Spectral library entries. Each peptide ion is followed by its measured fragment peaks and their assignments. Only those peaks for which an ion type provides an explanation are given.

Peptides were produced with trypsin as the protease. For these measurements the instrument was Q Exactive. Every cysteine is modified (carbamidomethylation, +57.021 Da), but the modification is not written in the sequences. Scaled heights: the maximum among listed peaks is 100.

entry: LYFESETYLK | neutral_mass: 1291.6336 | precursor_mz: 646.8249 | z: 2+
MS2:
(102.056,5) "imm E"
(120.081,28) "imm F"
(129.103,11) "y1-18"
(130.087,8) "y1-17"
(136.076,100) "imm Y"
(147.113,12) "y1"
(249.124,10) "FE-28 internal"
(249.160,87) "a2"
(260.197,11) "y2"
(265.119,4) "TY internal"
(277.119,10) "FE internal"
(277.155,26) "b2"
(300.119,7) "SET-18 internal"
(318.130,7) "SET internal"
(364.151,4) "FES internal"
(423.261,13) "y3"
(524.308,18) "y4"
(653.352,6) "y5"
(740.384,36) "y6"
(851.415,8) "y7-18"
(869.427,33) "y7"
(998.480,6) "y8-18"
(1016.495,79) "y8"
(1179.556,11) "y9"
//
Conf.: 99%

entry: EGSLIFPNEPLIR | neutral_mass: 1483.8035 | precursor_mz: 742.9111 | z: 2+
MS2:
(102.056,3) "a1"
(120.081,19) "imm F"
(169.061,8) "b2-18"
(173.129,4) "SL-28 internal"
(175.119,12) "y1"
(187.072,3) "b2"
(201.124,5) "SL internal"
(240.135,6) "GSL-18 internal"
(256.093,22) "b3-18"
(258.144,3) "GSL internal"
(274.104,19) "b3"
(341.146,6) "PNE internal"
(359.194,11) "a4"
(369.178,13) "b4-18"
(387.189,7) "b4"
(498.341,27) "y4"
(627.383,3) "y5"
(838.478,100) "y7"
(985.549,90) "y8"
(1098.638,21) "y9"
//
Conf.: 99%

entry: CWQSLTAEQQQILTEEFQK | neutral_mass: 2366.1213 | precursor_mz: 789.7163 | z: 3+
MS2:
(201.087,13) "AE internal"
(201.124,12) "SL internal"
(257.125,26) "QQ internal"
(257.162,12) "y2-18"
(258.145,33) "y2-17"
(319.123,38) "a2"
(347.118,28) "b2"
(360.140,13) "TEE internal"
(422.240,29) "y3"
(475.177,34) "b3"
(544.201,12) "b4-18"
(551.283,26) "y4"
(657.286,13) "b5-18"
(680.327,25) "y5"
(758.332,21) "b6-18"
(776.341,17) "b6"
(781.374,82) "y6"
(829.365,33) "b7-18"
(894.458,100) "y7"
(1007.544,43) "y8"
(1118.580,20) "y9-17"
//
Conf.: 99%

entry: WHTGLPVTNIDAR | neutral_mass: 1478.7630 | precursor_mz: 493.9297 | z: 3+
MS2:
(110.071,6) "imm H"
(159.092,6) "imm W"
(175.119,12) "y1"
(216.098,9) "TN internal"
(246.157,92) "y2"
(324.146,27) "b2"
(344.157,5) "y3-17"
(361.183,28) "y3"
(409.220,7) "HTGL internal"
(425.195,5) "b3"
(457.243,7) "y4-17"
(474.268,20) "y4"
(482.216,7) "b4"
(567.306,24) "a5"
(571.285,12) "y5-17"
(577.288,21) "b5-18"
(588.311,44) "y5"
(595.299,90) "b5"
(664.357,35) "a6"
(672.331,15) "y6-17"
(689.359,100) "y6"
(692.351,35) "b6"
(763.426,6) "a7"
(771.404,5) "y7-17"
(788.428,10) "y7"
(791.420,10) "b7"
//
Conf.: 99%

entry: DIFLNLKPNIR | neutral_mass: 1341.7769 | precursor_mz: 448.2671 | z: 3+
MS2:
(120.081,52) "imm F"
(175.119,7) "y1"
(200.140,9) "LN-28 internal"
(201.124,100) "a2"
(228.135,10) "LN internal"
(229.118,7) "b2"
(233.165,31) "IF-28 internal"
(242.187,3) "LK internal"
(261.160,14) "IF internal"
(314.201,4) "y5^2+"
(325.188,3) "PNI internal"
(375.203,14) "FLN internal"
(419.251,4) "y7-17^2+"
(482.273,8) "y4-17"
(499.300,86) "y4"
(610.369,2) "y5-17"
(627.394,38) "y5"
(740.478,24) "y6"
(837.497,11) "y7-17"
(854.522,60) "y7"
(950.578,2) "y8-17"
(967.602,16) "y8"
(1114.677,17) "y9"
//
Conf.: 99%